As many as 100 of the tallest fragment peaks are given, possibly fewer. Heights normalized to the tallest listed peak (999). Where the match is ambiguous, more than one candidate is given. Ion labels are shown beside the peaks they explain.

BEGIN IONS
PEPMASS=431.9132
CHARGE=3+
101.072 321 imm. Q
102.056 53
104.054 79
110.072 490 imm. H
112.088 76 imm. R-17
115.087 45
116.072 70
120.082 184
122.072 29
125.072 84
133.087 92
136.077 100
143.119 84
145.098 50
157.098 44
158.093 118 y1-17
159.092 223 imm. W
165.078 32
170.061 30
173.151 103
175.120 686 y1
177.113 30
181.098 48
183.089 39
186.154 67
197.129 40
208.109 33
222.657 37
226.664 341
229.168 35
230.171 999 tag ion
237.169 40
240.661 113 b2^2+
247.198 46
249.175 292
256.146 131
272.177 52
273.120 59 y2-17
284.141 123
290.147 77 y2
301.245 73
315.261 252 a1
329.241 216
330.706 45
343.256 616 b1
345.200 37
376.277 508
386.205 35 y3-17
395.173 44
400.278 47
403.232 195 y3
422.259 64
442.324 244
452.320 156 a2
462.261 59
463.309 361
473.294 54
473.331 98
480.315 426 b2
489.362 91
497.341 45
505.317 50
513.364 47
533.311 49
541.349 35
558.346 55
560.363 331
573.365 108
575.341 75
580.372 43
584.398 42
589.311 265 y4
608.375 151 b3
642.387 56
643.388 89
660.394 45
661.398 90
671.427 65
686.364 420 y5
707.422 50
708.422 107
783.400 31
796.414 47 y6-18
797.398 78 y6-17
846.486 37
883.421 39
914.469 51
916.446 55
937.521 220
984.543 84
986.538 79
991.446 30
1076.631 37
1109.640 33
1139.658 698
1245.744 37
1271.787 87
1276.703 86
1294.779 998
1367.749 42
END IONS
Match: [TMT6plex]-LHQPWLDR (near certain)
Theoretical neutral mass: 1292.7192 Da
Precursor mass error: -1.1 ppm
Share of listed intensity explained: 41%
Bond coverage: 7 of 7
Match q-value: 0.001
Protein's organism: Cupriavidus necator
Order taken from the database: none

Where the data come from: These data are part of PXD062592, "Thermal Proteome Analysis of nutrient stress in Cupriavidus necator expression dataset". organism=Cupriavidus necator H16. Sample conditions: strain: H16; material: cells. The digesting enzyme was trypsin. The mass spectrometer was Q Exactive. Charge deconvolution was applied to those fragments whose charge was readable.